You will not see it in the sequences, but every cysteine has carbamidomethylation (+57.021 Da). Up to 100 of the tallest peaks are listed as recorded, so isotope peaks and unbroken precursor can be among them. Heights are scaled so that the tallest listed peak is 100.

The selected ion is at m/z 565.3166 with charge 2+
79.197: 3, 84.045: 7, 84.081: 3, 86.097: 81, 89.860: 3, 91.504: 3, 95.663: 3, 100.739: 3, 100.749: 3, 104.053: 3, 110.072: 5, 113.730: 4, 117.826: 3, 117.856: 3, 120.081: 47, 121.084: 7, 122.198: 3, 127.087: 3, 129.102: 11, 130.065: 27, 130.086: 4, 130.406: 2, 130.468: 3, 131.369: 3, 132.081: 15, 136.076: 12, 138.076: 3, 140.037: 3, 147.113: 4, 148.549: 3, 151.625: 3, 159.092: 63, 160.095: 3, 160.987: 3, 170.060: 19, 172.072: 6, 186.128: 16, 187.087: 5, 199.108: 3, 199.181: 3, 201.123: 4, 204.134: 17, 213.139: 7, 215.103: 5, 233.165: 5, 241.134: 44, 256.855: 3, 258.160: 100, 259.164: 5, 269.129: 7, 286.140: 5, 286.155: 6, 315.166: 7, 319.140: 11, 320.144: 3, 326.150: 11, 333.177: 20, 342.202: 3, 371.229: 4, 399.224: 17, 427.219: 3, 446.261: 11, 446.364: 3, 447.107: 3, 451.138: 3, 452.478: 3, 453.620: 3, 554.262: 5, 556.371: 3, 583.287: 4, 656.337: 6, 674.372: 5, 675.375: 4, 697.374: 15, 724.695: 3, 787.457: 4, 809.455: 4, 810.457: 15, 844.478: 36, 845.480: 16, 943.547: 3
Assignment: WVGLDLIEGK (very high)
PTMs: none; Chemical formula: C53H84N12O15; Error: +0.7 ppm; Matched intensity: 52%; Bond coverage: 8 of 9; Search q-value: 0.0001; Measured neutral mass: 1128.619 Da
Fragment annotation:
* 84.05 = immonium E-H2O
* 84.08 = immonium K-NH3
* 86.10 = immonium L/I
* 129.10 = y1-H2O
* 130.09 = y1-NH3
* 147.11 = y1
* 159.09 = immonium W
* 160.10 = immonium W M+1
* 204.13 = y2
* 258.16 = a2
* 259.16 = a2 M+1
* 286.14 = int. GLD
* 286.16 = b2
* 315.17 = y3-H2O
* 333.18 = y3
* 342.20 = int. LDL
* 399.22 = int. GLDL
* 446.26 = y4
* 674.37 = y6
* 675.38 = y6 M+1
* 787.46 = y7
* 844.48 = y8
* 845.48 = y8 M+1
* 943.55 = y9

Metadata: Proteins were subjected to digestion with trypsin. Spectra from Q Exactive.